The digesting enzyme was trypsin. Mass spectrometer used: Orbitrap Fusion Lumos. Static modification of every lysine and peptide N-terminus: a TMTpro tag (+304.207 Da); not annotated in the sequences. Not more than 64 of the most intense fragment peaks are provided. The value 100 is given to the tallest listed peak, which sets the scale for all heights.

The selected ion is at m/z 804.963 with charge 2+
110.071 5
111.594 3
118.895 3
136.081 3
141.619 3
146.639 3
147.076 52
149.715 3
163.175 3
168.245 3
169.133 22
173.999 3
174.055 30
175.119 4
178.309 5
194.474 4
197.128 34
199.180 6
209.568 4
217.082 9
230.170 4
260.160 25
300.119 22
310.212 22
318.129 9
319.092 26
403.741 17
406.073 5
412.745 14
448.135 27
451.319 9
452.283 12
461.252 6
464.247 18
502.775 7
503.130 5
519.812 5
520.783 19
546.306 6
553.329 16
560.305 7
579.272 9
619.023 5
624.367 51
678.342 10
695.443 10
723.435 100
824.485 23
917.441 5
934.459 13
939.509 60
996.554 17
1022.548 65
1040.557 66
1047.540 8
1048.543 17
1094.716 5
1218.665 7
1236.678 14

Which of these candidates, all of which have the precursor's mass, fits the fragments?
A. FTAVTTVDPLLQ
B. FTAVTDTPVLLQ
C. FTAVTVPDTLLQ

B - FTAVTDTPVLLQ. Ion types: b and y; matched: 8 for A, 10 for B and 8 for C.

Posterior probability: 0.99
Labelled peaks: 147.076 is y1 | 169.133 is PV-CO internal | 197.128 is PV internal | 217.082 is TD internal | 260.160 is y2 | 300.119 is TDT-H2O internal | 310.212 is PVL internal | 318.129 is TDT internal | 452.283 is b1 | 553.329 is b2 | 624.367 is b3 | 695.443 is a4 | 723.435 is b4 | 824.485 is b5 | 939.509 is b6 | 1022.548 is b7-H2O | 1040.557 is b7 | 1218.665 is b9-H2O | 1236.678 is b9